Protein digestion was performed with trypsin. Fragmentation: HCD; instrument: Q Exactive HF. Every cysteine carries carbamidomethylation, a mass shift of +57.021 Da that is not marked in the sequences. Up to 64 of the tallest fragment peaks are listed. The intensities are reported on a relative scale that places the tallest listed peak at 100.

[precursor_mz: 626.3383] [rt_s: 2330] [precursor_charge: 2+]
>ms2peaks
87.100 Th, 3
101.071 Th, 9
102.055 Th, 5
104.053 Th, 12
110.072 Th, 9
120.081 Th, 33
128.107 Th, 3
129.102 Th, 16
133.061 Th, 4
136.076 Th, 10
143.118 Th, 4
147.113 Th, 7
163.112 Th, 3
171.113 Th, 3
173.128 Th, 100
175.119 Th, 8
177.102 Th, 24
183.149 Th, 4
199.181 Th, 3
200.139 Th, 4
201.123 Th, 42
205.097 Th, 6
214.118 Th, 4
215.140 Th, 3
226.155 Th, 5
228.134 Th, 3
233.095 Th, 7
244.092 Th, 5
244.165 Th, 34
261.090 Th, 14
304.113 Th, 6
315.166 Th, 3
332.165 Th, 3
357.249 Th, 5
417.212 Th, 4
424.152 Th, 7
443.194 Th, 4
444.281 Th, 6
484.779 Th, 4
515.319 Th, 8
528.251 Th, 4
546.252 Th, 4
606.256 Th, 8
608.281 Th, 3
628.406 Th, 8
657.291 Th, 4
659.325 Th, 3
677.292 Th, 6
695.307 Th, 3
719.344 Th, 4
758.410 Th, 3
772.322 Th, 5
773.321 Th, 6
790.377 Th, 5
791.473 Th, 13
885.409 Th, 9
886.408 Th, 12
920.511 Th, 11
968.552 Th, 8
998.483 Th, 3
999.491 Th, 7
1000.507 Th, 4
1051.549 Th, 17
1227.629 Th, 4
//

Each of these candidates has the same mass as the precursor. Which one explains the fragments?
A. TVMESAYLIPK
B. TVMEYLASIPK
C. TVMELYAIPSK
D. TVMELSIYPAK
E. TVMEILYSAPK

B, peptide TVMEYLASIPK.

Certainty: 0.99
Explained peaks:
102.055 → imm. E
104.053 → imm. M
129.102 → y1-H2O
136.076 → imm. Y
147.113 → y1
173.128 → a2
201.123 → b2
226.155 → y2-H2O
233.095 → internal ME-CO
244.165 → y2
261.090 → internal ME
332.165 → b3
357.249 → y3
424.152 → internal MEY
443.194 → b4-H2O
444.281 → y4
515.319 → y5
606.256 → b5-H2O
628.406 → y6
719.344 → b6-H2O
790.377 → b7-H2O
791.473 → y7
920.511 → y8
1051.549 → y9
Likely also present: GFDQTVNLILDESHER (3+), giving y1 175.119, b2 205.097, y4 528.251, y5 657.291, y6 772.322, y7 885.409, y8 998.483